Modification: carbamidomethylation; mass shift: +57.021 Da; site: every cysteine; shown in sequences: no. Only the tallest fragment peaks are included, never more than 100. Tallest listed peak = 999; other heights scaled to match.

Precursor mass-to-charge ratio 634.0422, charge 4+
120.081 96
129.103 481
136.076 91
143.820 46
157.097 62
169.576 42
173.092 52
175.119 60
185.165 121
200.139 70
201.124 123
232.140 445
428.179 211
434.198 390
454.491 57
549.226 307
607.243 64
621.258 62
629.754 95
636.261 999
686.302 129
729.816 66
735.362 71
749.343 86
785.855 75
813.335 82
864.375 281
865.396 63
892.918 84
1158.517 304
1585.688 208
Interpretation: AKPSAGDPDDRMESIVDISDSDGR
Confidence in the match: very likely
Chemical formula: C101H165N31O43S
Theoretical neutral mass: 2532.1398 Da
Intensity explained: 65%
Backbone bonds with an ion: 9 of 23
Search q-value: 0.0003
From protein: Serine/arginine repetitive matrix protein 2-like (LOC113508830, A0A7E5X5N9)
Position in protein: 312-335
Species: Trichoplusia ni
Precursor neutral mass: 2532.140 Da
Matched peaks: 175.119 = y1, 200.139 = b2, 201.124 = internal SI, 232.140 = y2, 428.179 = internal PSAGD, 434.198 = y4, 549.226 = y5, 636.261 = y6, 749.343 = y7, 785.855 = b15 2+, 864.375 = y8, 892.918 = b17 2+, 1158.517 = y22-H2O 2+

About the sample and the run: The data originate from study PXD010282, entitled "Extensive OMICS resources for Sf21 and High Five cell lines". The study covers Spodoptera frugiperda and Trichoplusia ni. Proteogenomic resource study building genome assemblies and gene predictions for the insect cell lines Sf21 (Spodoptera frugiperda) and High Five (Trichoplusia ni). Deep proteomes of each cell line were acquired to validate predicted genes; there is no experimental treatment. Experimental condition: strain: High Five; material: cells; extract: tryptic peptides, high pH reversed-phase prefractionated; method: MaxQuant Andromeda peak list, HCD FTMS. Enzyme used for proteolysis: trypsin. Fragment peaks have been charge-reduced to 1+ wherever their charge could be determined.